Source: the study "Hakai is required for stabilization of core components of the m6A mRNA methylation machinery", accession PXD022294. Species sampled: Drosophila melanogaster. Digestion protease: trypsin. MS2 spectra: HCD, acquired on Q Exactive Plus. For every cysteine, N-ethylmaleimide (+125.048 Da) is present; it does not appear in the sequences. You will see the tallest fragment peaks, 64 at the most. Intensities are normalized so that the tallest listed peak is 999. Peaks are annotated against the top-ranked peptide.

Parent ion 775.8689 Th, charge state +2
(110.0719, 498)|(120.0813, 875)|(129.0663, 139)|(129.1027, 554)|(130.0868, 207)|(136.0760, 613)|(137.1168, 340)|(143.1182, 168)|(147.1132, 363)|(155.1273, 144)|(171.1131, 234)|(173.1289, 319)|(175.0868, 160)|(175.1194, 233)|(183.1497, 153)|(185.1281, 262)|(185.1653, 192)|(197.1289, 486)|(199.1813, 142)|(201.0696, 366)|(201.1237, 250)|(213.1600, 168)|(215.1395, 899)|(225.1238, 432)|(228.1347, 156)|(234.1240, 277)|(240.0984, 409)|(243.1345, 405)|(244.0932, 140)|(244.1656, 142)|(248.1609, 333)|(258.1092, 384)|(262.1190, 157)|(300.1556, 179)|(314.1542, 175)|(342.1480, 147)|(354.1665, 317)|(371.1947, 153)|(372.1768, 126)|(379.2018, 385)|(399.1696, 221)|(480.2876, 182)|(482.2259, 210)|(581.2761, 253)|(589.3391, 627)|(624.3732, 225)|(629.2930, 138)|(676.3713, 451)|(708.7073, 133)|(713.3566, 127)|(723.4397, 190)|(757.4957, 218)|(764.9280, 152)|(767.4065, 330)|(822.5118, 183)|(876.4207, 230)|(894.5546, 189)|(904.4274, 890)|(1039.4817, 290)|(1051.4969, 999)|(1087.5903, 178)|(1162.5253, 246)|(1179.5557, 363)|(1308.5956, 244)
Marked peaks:
* 147.11 = y1
* 248.16 = y2
* 379.20 = y3
* 589.34 = y5
* 676.37 = y6
* 904.43 = y7
* 1051.50 = y8
* 1179.56 = y9
* 1308.60 = y10
* 243.13 = b2
* 372.18 = b3
* 129.10 = y1-H2O
* 130.09 = y1-NH3
* 1162.53 = y9-NH3
* 581.28 = y9-H2O²⁺
* 225.12 = b2-H2O
* 354.17 = b3-H2O
* 482.23 = b4-H2O
* 629.29 = b5-H2O
* 215.14 = a2
* 240.10 = EQ-H2O internal
* 258.11 = EQ internal
* 371.19 = LEQ internal
* 120.08 = immonium F
Peptide call: ELEQFCSPIMTK, very strong
Modified residues: only the fixed ones; Chemical formula: C68H107N15O22S2; Taxon: Drosophila melanogaster; Precursor neutral mass: 1549.723 Da